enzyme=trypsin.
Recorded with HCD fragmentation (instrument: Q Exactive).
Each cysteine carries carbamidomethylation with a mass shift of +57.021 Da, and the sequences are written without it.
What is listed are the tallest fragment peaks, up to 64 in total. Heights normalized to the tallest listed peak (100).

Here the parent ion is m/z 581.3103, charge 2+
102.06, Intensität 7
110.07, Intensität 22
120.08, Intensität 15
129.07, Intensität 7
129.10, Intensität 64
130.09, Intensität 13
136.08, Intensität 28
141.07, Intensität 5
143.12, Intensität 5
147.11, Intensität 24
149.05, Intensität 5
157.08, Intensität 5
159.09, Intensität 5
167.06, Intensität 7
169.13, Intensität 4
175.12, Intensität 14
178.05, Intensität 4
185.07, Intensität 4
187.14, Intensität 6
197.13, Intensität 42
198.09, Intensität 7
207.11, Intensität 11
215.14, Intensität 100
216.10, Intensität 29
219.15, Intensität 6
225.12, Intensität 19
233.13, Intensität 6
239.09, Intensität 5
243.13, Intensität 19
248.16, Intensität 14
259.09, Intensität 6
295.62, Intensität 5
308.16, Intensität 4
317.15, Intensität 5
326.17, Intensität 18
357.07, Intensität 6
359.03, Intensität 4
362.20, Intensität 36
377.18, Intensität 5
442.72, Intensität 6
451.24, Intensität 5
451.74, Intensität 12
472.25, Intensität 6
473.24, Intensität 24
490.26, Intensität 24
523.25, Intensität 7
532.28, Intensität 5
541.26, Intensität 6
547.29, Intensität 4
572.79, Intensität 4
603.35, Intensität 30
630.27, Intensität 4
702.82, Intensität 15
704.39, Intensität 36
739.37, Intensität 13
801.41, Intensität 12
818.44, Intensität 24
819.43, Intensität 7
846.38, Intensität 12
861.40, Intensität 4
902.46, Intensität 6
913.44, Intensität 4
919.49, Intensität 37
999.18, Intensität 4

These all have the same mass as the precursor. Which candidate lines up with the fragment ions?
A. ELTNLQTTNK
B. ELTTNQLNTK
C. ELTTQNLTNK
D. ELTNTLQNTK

Chosen: D (ELTNTLQNTK). Match counts for b and y ions: 6 for A, 7 for B, 5 for C and 9 for D.

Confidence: confident, 99%
Assignments: a2 (215.14); y1-H2O (129.10); y8 (919.49); y6 (704.39); y3 (362.20); y5 (603.35); int. TN (216.10); y4-NH3 (473.24); y4 (490.26); y1 (147.11); y7 (818.44); b2-H2O (225.12); b2 (243.13); b3-H2O (326.17); y2 (248.16); y1-NH3 (130.09); y8-NH3^2+ (451.74); y7-NH3 (801.41); int. TN-H2O (198.09); a1 (102.06); y8-NH3 (902.46); y4-H2O (472.25); b5-H2O (541.26); int. TNT (317.15); y8-H2O^2+ (451.24)